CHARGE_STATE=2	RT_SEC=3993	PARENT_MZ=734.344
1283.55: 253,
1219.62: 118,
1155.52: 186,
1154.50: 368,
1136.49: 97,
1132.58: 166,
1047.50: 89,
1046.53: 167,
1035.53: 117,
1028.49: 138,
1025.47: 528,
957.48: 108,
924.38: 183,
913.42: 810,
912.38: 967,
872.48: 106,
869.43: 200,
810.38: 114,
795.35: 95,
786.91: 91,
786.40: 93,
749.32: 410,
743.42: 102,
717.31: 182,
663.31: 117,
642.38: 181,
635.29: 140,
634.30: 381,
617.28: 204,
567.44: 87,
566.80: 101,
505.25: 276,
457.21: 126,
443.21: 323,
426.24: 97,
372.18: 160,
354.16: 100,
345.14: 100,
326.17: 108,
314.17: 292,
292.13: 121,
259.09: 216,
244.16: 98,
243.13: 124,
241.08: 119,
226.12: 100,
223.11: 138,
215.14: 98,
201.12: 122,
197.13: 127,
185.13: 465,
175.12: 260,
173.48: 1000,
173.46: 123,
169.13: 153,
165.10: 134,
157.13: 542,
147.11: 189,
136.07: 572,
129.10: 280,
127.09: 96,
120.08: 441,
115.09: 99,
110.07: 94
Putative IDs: {"ALEELYDEGLC(+57.02)R": 0.99}
Explained intensity: 44%; Cleavages seen: 8 of 11; Stretches of unproven order: A1-L2, G9-C11
Ion assignments: 136.07 (Y immonium), 157.13 (a2), 175.12 (y1), 185.13 (b2), 215.14 (internal LE-CO), 241.08 (internal EE-H2O), 243.13 (internal LE), 259.09 (internal EE), 314.17 (b3), 443.21 (b4), 505.25 (y4), 634.30 (y5), 749.32 (y6), 912.38 (y7), 1025.47 (y8), 1136.49 (y9-H2O), 1154.50 (y9), 1283.55 (y10)

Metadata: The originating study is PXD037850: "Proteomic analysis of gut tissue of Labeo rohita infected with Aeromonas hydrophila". Sampled organism(s): Labeo rohita. Sample conditions: material: intestine tissue; treatment: vehicle (PBS injection); time: 48 hours post infection. Proteins were subjected to digestion with trypsin. How were the spectra acquired? On Orbitrap Fusion, using HCD.